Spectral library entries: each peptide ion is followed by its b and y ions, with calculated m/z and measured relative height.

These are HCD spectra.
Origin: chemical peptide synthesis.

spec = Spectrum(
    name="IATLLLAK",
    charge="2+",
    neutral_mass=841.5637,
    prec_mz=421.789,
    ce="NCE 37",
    ions={
    147.113: (83, "y1+"),
    185.128: (87, "b2+"),
    218.150: (96, "y2+"),
    286.176: (49, "b3+"),
    331.234: (100, "y3+"),
    399.260: (75, "b4+"),
    444.318: (67, "y4+"),
    557.402: (23, "y5+"),
    658.450: (49, "y6+"),
    729.487: (41, "y7+")
}
)

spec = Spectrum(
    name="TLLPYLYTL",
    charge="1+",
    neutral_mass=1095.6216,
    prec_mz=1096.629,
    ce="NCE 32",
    ions={
    215.139: (100, "b2+"),
    233.150: (29, "y2+"),
    328.223: (39, "b3+"),
    396.213: (15, "y3+"),
    425.276: (23, "b4+"),
    588.339: (64, "b5+"),
    672.360: (2, "y5+"),
    701.423: (25, "b6+"),
    769.413: (87, "y6+"),
    864.487: (11, "b7+"),
    882.497: (13, "y7+"),
    965.534: (6, "b8+")
}
)

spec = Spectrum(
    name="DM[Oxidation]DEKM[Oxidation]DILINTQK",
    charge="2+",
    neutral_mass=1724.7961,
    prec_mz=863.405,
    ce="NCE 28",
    ions={
    147.113: (33, "y1+"),
    275.171: (41, "y2+"),
    376.219: (39, "y3+"),
    490.262: (100, "y4+"),
    507.139: (41, "b4+"),
    603.346: (88, "y5+"),
    635.234: (39, "b5+"),
    674.861: (47, "y11++"),
    716.430: (57, "y6+"),
    829.514: (57, "y7+"),
    897.296: (34, "b7+"),
    1010.381: (46, "b8+"),
    1091.577: (45, "y9+"),
    1236.549: (49, "b10+")
}
)

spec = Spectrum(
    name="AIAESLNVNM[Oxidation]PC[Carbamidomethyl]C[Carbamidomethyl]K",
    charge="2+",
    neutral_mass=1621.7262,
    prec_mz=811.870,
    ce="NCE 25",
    ions={
    147.113: (5, "y1+"),
    185.128: (26, "b2+"),
    256.166: (22, "b3+"),
    307.143: (9, "y2+"),
    385.208: (15, "b4+"),
    467.174: (4, "y3+"),
    472.240: (16, "b5+"),
    519.712: (2, "y8++"),
    564.227: (100, "y4+"),
    576.254: (3, "y9++"),
    585.324: (9, "b6+"),
    619.770: (5, "y10++"),
    684.291: (6, "y11++"),
    699.367: (9, "b7+"),
    711.262: (23, "y5+"),
    719.810: (17, "y12++"),
    776.352: (1, "y13++"),
    798.436: (17, "b8+"),
    825.305: (73, "y6+"),
    912.479: (4, "b9+"),
    924.374: (29, "y7+"),
    1038.417: (61, "y8+"),
    1059.514: (16, "b10+"),
    1151.501: (21, "y9+"),
    1238.533: (32, "y10+"),
    1316.597: (1, "b12+"),
    1367.575: (9, "y11+"),
    1438.612: (11, "y12+"),
    1476.628: (1, "b13+")
}
)

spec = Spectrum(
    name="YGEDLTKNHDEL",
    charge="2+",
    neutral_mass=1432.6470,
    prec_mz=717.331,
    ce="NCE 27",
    ions={
    221.092: (19, "b2+"),
    261.145: (3, "y2+"),
    350.135: (15, "b3+"),
    376.171: (4, "y3+"),
    465.162: (28, "b4+"),
    485.254: (2, "y8++"),
    513.230: (10, "y4+"),
    529.749: (7, "b9++"),
    542.767: (14, "y9++"),
    578.246: (13, "b5+"),
    587.262: (65, "b10++"),
    607.288: (17, "y10++"),
    627.273: (17, "y5+"),
    635.799: (34, "y11++"),
    651.784: (100, "b11++"),
    679.293: (6, "b6+"),
    755.368: (19, "y6+"),
    807.388: (4, "b7+"),
    856.416: (41, "y7+"),
    921.431: (5, "b8+"),
    969.500: (17, "y8+"),
    1058.490: (13, "b9+"),
    1084.527: (18, "y9+"),
    1173.517: (10, "b10+"),
    1213.570: (7, "y10+"),
    1270.591: (7, "y11+")
}
)

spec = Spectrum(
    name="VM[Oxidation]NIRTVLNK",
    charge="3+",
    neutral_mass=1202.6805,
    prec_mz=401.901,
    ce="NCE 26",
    ions={
    147.113: (11, "y1+"),
    247.111: (7, "b2+"),
    261.156: (10, "y2+"),
    315.673: (3, "b5++"),
    361.154: (2, "b3+"),
    365.732: (4, "y6++"),
    366.197: (4, "b6++"),
    374.240: (7, "y3+"),
    415.731: (2, "b7++"),
    422.274: (5, "y7++"),
    472.273: (1, "b8++"),
    473.308: (1, "y4+"),
    479.296: (59, "y8++"),
    552.813: (100, "y9++"),
    574.356: (3, "y5+"),
    730.457: (1, "y6+"),
    731.387: (7, "b6+"),
    830.455: (4, "b7+"),
    943.539: (2, "b8+")
}
)

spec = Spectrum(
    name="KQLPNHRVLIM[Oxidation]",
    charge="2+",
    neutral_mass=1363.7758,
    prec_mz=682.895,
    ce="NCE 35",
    ions={
    166.053: (73, "y1+"),
    257.161: (33, "b2+"),
    279.137: (20, "y2+"),
    370.245: (76, "b3+"),
    392.221: (3, "y3+"),
    392.729: (2, "y6++"),
    437.754: (10, "b7++"),
    449.750: (3, "y7++"),
    487.288: (11, "b8++"),
    491.290: (2, "y4+"),
    498.276: (26, "y8++"),
    543.830: (38, "b9++"),
    554.818: (24, "y9++"),
    600.372: (27, "b10++"),
    618.848: (5, "y10++"),
    647.391: (10, "y5+"),
    718.399: (6, "b6+"),
    784.450: (9, "y6+"),
    874.501: (4, "b7+"),
    898.493: (10, "y7+"),
    995.545: (100, "y8+"),
    1086.653: (4, "b9+"),
    1108.630: (27, "y9+"),
    1236.688: (4, "y10+")
}
)

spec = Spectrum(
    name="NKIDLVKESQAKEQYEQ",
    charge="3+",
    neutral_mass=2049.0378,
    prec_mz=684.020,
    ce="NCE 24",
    ions={
    147.076: (43, "y1+"),
    243.145: (79, "b2+"),
    276.119: (15, "y2+"),
    342.208: (8, "b6++"),
    356.229: (62, "b3+"),
    406.255: (1, "b7++"),
    439.182: (12, "y3+"),
    470.777: (16, "b8++"),
    471.256: (19, "b4+"),
    514.293: (9, "b9++"),
    567.241: (1, "y4+"),
    578.322: (14, "b10++"),
    584.340: (17, "b5+"),
    613.841: (24, "b11++"),
    677.888: (12, "b12++"),
    683.409: (55, "b6+"),
    696.284: (2, "y5+"),
    742.409: (13, "b13++"),
    790.402: (11, "y13++"),
    806.439: (25, "b14++"),
    811.504: (6, "b7+"),
    824.378: (9, "y6+"),
    847.915: (61, "y14++"),
    887.970: (39, "b15++"),
    904.457: (100, "y15++"),
    940.546: (2, "b8+"),
    952.492: (64, "b16++"),
    1023.474: (4, "y8+"),
    1110.506: (10, "y9+"),
    1226.674: (2, "b11+"),
    1239.549: (5, "y10+"),
    1367.644: (3, "y11+")
}
)

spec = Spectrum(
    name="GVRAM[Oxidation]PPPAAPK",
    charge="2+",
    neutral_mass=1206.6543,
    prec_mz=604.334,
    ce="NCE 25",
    ions={
    147.113: (3, "y1+"),
    244.166: (100, "y2+"),
    313.198: (3, "b3+"),
    315.203: (10, "y3+"),
    363.192: (5, "b7++"),
    411.718: (4, "b8++"),
    447.237: (9, "b9++"),
    482.755: (14, "b10++"),
    483.293: (2, "y5+"),
    531.271: (11, "b5+"),
    531.282: (11, "b11++"),
    580.345: (2, "y6+"),
    628.324: (1, "b6+"),
    677.398: (10, "y7+"),
    893.466: (13, "b9+"),
    895.471: (1, "y9+"),
    964.503: (99, "b10+")
}
)

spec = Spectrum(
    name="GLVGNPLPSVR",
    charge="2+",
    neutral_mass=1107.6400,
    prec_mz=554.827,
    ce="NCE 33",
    ions={
    171.113: (37, "b2+"),
    175.119: (17, "y1+"),
    270.181: (14, "b3+"),
    327.203: (9, "b4+"),
    334.708: (9, "y6++"),
    361.219: (3, "y3+"),
    391.730: (2, "y7++"),
    441.246: (9, "b5+"),
    458.272: (54, "y4+"),
    571.356: (6, "y5+"),
    651.382: (3, "b7+"),
    668.409: (100, "y6+"),
    782.452: (9, "y7+"),
    839.473: (28, "y8+"),
    938.542: (4, "y9+")
}
)

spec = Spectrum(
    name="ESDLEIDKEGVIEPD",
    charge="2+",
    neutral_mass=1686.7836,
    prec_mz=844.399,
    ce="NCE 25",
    ions={
    134.045: (6, "y1+"),
    231.098: (100, "y2+"),
    332.109: (4, "b3+"),
    360.140: (7, "y3+"),
    445.193: (3, "b4+"),
    473.224: (1, "y4+"),
    558.756: (1, "b10++"),
    574.235: (6, "b5+"),
    608.291: (2, "b11++"),
    664.833: (1, "b12++"),
    687.320: (4, "b6+"),
    729.354: (3, "b13++"),
    802.346: (2, "b7+"),
    886.452: (2, "y8+"),
    930.441: (1, "b8+"),
    1001.479: (6, "y9+"),
    1059.484: (3, "b9+"),
    1114.563: (6, "y10+"),
    1116.505: (2, "b10+"),
    1215.574: (9, "b11+"),
    1243.605: (3, "y11+"),
    1328.658: (8, "b12+"),
    1457.701: (21, "b13+")
}
)

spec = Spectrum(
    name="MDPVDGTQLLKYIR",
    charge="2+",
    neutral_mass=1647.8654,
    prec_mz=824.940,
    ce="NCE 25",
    ions={
    175.119: (2, "y1+"),
    247.075: (1, "b2+"),
    288.203: (1, "y2+"),
    344.127: (2, "b3+"),
    443.196: (1, "b4+"),
    451.266: (4, "y3+"),
    546.332: (4, "y9++"),
    558.223: (4, "b5+"),
    579.361: (3, "y4+"),
    603.846: (2, "y10++"),
    615.244: (1, "b6+"),
    653.380: (1, "y11++"),
    692.445: (2, "y5+"),
    701.906: (100, "y12++"),
    716.292: (1, "b7+"),
    759.420: (6, "y13++"),
    805.529: (2, "y6+"),
    844.351: (1, "b8+"),
    933.588: (2, "y7+"),
    957.435: (1, "b9+"),
    1034.636: (1, "y8+"),
    1070.519: (1, "b10+"),
    1091.657: (8, "y9+"),
    1198.614: (1, "b11+"),
    1206.684: (6, "y10+"),
    1305.753: (1, "y11+"),
    1361.677: (1, "b12+"),
    1402.805: (2, "y12+"),
    1474.761: (1, "b13+"),
    1517.832: (1, "y13+")
}
)

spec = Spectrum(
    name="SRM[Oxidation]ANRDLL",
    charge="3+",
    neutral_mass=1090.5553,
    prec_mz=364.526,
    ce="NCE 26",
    ions={
    132.102: (12, "y1+"),
    196.092: (2, "b3++"),
    231.610: (1, "b4++"),
    244.140: (2, "b2+"),
    245.186: (1, "y2+"),
    288.632: (1, "b5++"),
    366.682: (1, "b6++"),
    391.176: (3, "b3+"),
    424.196: (100, "b7++"),
    462.213: (1, "b4+"),
    480.738: (28, "b8++"),
    502.769: (1, "y8++"),
    516.314: (3, "y4+"),
    630.357: (2, "y5+"),
    701.394: (1, "y6+")
}
)